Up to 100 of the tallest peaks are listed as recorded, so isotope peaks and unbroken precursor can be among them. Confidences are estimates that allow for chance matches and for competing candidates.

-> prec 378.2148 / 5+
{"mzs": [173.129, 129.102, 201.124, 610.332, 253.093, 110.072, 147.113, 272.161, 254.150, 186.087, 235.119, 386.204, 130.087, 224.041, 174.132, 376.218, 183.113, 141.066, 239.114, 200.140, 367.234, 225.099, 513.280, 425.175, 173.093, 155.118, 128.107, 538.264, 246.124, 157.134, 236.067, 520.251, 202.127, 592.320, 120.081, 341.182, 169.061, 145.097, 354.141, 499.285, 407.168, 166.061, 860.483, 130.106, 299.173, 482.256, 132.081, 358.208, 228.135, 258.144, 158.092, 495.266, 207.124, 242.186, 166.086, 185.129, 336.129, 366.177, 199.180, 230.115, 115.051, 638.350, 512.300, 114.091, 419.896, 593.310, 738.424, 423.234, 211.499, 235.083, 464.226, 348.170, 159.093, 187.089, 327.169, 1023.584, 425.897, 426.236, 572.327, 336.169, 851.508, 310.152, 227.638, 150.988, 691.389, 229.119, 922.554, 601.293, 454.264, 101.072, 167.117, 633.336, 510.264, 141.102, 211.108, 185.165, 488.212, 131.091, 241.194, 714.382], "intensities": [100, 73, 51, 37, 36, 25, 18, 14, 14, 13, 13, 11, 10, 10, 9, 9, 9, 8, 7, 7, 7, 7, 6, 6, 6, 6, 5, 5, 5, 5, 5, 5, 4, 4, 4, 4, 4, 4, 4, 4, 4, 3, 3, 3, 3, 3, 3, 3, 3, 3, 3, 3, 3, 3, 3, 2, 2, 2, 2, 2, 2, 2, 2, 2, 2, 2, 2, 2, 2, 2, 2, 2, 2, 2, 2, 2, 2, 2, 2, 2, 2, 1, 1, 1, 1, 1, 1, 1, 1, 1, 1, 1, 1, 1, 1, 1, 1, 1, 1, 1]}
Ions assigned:
147.113 y(1)
376.218 y(3)
513.280 y(4)
610.332 y(5)
738.424 y(6)
851.508 y(7)
922.554 y(8)
1023.584 y(9)
512.300 y(9)++
638.350 y(11)++
425.897 y(11)+++
201.124 b(2)
272.161 b(3)
386.204 b(4)
499.285 b(5)
129.102 y(1)-H2O
130.087 y(1)-NH3
258.144 y(2)-NH3
358.208 y(3)-H2O
495.266 y(4)-H2O
592.320 y(5)-H2O
593.310 y(5)-NH3
572.327 y(10)-NH3++
183.113 b(2)-H2O
254.150 b(3)-H2O
482.256 b(5)-NH3
510.264 b(10)-NH3++
173.129 a(2)
145.097 internal TA-CO
157.134 internal LA-CO
158.092 internal AN-CO
173.093 internal TA
185.129 internal LA
186.087 internal AN
200.140 internal NI-CO
207.124 internal PH-CO
225.099 internal DH-CO
228.135 internal NI
229.119 internal ID
230.115 internal TQ
235.119 internal PH
239.114 internal HT
242.186 internal LK
253.093 internal DH
299.173 internal LAN
310.152 internal HTA
336.129 internal DHT-H2O
336.169 internal PHT
354.141 internal DHT
366.177 internal IDH
423.234 internal HTAL
425.175 internal DHTA
464.226 internal PHTQ
101.072 Imm-Q
110.072 Imm-H
130.106 y(1)-H2O iso1
131.091 y(1)-NH3 iso1
174.132 a(2) iso1
187.089 internal AN iso1
202.127 b(2) iso1
Peptide candidates:
  SLANIIDHTALKPHTQK (0.99)
Calculated monoisotopic mass: 1886.0374 Da
Bond coverage: 13 of 16
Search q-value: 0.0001
From protein: Deoxyribose-phosphate aldolase (deoC, P39121)
Protein positions: 2-18
Taxon: Bacillus subtilis
Order not shown by the fragments: S1-L2, D7-H8, T15-Q16

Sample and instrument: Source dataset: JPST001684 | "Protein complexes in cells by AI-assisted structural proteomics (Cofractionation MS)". The material is from Bacillus subtilis subsp. subtilis str. 168. Sample conditions: strain: 168. The digestion used trypsin. Mass spectrometer used: Q Exactive.